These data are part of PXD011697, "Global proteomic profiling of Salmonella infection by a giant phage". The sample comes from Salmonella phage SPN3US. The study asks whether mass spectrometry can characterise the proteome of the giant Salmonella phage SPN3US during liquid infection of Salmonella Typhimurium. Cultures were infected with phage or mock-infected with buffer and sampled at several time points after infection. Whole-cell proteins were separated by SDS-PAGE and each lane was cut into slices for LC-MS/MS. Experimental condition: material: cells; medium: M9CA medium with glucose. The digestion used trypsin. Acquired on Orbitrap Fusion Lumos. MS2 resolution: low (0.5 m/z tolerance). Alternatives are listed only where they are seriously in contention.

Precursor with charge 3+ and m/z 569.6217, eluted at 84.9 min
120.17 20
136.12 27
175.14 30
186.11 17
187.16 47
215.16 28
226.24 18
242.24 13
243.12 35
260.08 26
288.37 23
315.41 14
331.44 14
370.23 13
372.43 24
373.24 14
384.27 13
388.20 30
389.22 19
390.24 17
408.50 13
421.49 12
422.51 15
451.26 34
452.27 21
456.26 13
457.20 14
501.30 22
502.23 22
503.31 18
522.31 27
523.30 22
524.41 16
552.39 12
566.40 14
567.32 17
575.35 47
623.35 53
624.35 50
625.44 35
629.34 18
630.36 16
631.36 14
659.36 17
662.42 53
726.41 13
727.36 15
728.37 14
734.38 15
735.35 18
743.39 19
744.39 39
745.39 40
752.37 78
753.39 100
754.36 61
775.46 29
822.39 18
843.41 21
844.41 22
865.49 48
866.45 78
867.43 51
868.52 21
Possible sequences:
* MQQLQNVIETAFER (very high)
Formula: C73H119N21O24S | Theoretical neutral mass: 1705.8458 Da | Matched intensity: 29% | Precursor neutral mass: 1705.843 Da
Peaks accounted for: y6 = 752.37 | y5 = 623.35 | y7 = 865.49 | b2-NH3 = 243.12 | y3 = 451.26 | b3 = 388.20 | y1 = 175.14 | y4 = 522.31 | b2 = 260.08 | b4 = 501.30 | Imm-F = 120.17 | b6 = 743.39 | y3^2 = 226.24 | b5 = 629.34 | y6-NH3 = 735.35 | y6-H2O = 734.38 | b3-H2O = 370.23